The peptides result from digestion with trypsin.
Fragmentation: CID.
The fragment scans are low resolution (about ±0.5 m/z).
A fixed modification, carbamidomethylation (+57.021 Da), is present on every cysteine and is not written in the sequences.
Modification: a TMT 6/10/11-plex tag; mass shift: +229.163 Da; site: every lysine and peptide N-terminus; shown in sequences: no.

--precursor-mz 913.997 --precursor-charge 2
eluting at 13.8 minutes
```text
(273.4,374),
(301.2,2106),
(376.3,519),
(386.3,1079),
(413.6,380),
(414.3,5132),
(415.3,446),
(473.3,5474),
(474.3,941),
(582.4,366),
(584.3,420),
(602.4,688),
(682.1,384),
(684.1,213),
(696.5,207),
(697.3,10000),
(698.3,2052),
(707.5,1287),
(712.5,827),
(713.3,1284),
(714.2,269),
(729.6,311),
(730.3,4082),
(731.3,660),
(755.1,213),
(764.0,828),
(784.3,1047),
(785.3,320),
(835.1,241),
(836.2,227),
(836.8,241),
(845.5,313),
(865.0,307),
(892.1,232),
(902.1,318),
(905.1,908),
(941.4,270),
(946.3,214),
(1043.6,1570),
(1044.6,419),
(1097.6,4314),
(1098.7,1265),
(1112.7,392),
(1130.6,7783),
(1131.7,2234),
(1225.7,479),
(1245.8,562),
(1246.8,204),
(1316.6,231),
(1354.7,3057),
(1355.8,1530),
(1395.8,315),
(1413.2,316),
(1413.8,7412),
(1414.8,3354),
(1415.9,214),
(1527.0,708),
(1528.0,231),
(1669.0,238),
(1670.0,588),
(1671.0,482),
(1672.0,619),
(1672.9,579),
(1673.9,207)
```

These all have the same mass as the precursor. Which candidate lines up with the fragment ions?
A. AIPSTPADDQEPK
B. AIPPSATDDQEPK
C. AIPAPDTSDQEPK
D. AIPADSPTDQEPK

D, which is AIPADSPTDQEPK. b and y ions matched: 15 for A, 15 for B, 17 for C and 22 for D.

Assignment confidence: firm
Fragment matches: a1+ = 273.4, b1+ = 301.2, y1+ = 376.3, a2+ = 386.3, b2+ = 414.3, b2+ isotope = 415.3, y2+ = 473.3, y2+ isotope = 474.3, b4+ = 582.4, y3-H2O+ = 584.3, y3+ = 602.4, b5+ = 697.3, b5+ isotope = 698.3, y11++ = 707.5, y4-H2O+ = 712.5, y4-NH3+ = 713.3, y4-NH3+ isotope = 714.2, y4+ = 730.3, y4+ isotope = 731.3, y12++ = 764.0, b6+ = 784.3, b6+ isotope = 785.3, y5+ = 845.5, precursor-H2O++ = 905.1, y7+ = 1043.6, y7+ isotope = 1044.6, b9+ = 1097.6, b9+ isotope = 1098.7, y8-H2O+ = 1112.7, y8+ = 1130.6, y8+ isotope = 1131.7, b10+ = 1225.7, y9+ = 1245.8, y9+ isotope = 1246.8, y10+ = 1316.6, b11+ = 1354.7, b11+ isotope = 1355.8, y11-H2O+ = 1395.8, y11+ = 1413.8, y11+ isotope = 1414.8